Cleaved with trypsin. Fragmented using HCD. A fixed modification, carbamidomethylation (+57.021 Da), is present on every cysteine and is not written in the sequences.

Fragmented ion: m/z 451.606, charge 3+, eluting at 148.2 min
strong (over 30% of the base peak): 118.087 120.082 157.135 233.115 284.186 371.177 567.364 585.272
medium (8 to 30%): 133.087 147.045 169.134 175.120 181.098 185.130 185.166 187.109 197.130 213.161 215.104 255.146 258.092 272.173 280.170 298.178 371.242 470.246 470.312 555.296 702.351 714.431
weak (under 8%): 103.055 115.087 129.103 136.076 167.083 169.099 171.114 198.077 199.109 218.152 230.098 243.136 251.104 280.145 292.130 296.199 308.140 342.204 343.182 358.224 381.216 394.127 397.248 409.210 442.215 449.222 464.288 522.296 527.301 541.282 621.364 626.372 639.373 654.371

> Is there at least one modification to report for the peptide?
Yes. To report: deamidation on Q3.

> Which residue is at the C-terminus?
R, that is, arginine.

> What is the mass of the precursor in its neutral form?
Neutral mass = 3 × (m/z − 1.00728) = 1351.796 Da.

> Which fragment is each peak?
y1 +R (175.12) | y2 +P (272.17) | y3 +V (371.24) | y4 +V (470.31) | y5 +P (567.36) | y5(2+) (284.19) | y6 +F (714.43) | b2 +VL (213.16) | b3 +Q(deam) (342.20) | b6 +PTV (639.37) | y2-17 (255.15) | b5-18 (522.30) | b6-18 (621.36) | a2 (185.17) | int(PTV-18) (280.17) | int(PVV) (296.20) | int(PTV) (298.18) | imm F (120.08)

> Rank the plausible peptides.
VLQ(deam)PTVFPVVPR (high)